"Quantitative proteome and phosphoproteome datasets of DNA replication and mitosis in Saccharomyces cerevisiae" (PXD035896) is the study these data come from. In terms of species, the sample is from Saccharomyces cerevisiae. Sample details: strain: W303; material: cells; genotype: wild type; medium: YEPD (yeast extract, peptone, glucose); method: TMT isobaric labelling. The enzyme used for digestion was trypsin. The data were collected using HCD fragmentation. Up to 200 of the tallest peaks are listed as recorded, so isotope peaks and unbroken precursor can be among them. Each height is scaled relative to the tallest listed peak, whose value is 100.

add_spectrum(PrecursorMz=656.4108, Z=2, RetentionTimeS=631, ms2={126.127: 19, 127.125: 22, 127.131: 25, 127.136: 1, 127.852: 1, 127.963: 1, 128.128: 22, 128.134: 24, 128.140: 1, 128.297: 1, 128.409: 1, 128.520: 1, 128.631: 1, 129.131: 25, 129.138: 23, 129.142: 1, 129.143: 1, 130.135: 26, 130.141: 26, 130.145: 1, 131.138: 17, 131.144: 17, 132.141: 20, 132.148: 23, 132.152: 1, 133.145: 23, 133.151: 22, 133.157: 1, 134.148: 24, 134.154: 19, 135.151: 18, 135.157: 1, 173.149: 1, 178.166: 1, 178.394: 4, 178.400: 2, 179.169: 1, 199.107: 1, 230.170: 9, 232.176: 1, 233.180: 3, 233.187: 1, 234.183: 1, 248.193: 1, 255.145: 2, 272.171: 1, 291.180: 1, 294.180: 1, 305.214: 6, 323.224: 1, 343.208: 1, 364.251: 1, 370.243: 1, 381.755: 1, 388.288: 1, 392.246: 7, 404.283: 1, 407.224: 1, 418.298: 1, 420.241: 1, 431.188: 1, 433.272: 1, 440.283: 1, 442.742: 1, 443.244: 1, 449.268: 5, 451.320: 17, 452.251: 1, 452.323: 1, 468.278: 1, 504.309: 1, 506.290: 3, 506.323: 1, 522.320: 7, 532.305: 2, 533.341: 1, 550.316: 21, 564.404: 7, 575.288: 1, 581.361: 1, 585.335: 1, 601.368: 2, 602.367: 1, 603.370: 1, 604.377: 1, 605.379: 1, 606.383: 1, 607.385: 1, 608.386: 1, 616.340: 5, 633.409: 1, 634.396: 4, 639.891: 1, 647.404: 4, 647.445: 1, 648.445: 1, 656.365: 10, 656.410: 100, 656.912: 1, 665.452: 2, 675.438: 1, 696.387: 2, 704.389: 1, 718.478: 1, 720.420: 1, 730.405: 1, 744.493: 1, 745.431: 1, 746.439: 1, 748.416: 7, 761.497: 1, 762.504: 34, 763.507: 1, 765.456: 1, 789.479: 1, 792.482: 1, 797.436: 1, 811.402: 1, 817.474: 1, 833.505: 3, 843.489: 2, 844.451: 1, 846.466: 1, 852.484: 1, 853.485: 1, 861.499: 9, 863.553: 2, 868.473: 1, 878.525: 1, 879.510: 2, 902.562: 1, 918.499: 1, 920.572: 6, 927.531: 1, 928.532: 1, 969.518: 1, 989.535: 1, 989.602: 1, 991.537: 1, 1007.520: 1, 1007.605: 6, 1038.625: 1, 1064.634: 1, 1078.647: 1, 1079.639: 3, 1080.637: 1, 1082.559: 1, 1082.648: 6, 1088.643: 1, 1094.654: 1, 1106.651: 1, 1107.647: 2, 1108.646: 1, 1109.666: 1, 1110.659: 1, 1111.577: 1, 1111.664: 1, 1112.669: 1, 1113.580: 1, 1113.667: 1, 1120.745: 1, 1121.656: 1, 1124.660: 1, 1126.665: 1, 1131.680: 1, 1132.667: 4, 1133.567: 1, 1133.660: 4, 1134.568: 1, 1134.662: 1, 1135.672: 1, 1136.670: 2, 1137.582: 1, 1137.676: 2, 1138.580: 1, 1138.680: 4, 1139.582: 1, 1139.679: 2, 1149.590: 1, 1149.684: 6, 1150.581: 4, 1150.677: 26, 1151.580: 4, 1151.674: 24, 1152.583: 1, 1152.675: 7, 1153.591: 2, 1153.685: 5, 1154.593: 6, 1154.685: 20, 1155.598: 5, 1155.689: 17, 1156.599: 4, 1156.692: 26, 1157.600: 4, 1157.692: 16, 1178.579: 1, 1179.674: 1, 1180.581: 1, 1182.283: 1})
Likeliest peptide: [TMTpro]-SGTPTLK[TMTpro] (99%)
Chemical formula: C46[13C]14H104N10[15N]4O17
Calculated mass: 1310.8055 Da
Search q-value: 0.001
Protein match: Nucleoporin NUP1 (NUP1, P20676)
Peak assignments: {"126.127": "tag reporter", "127.125": "tag reporter", "127.131": "tag reporter", "127.136": "tag reporter", "128.128": "tag reporter", "128.134": "tag reporter", "128.140": "tag reporter", "129.131": "tag reporter", "129.138": "tag reporter", "129.142": "tag reporter", "129.143": "tag reporter", "130.135": "tag reporter", "130.141": "tag reporter", "130.145": "tag reporter", "131.138": "tag reporter", "131.144": "tag reporter", "132.141": "tag reporter", "132.148": "tag reporter", "132.152": "tag reporter", "133.145": "tag reporter", "133.151": "tag reporter", "133.157": "tag reporter", "134.148": "tag reporter", "134.154": "tag reporter", "135.151": "tag reporter", "135.157": "tag reporter", "305.214": "intact tag", "364.251": "a1", "381.755": "y4²⁺", "392.246": "b1", "449.268": "b2", "451.320": "y1", "452.323": "y1 13C", "522.320": "a3", "532.305": "b3-H2O", "550.316": "b3", "564.404": "y2", "647.404": "prec-H2O²⁺", "647.445": "y3-H2O", "656.410": "prec²⁺", "656.912": "prec²⁺ 13C", "665.452": "y3", "720.420": "a5", "730.405": "b5-H2O", "744.493": "y4-H2O", "748.416": "b5", "762.504": "y4", "763.507": "y4 13C", "833.505": "a6", "843.489": "b6-H2O", "861.499": "b6", "863.553": "y5", "902.562": "y6-H2O", "920.572": "y6"}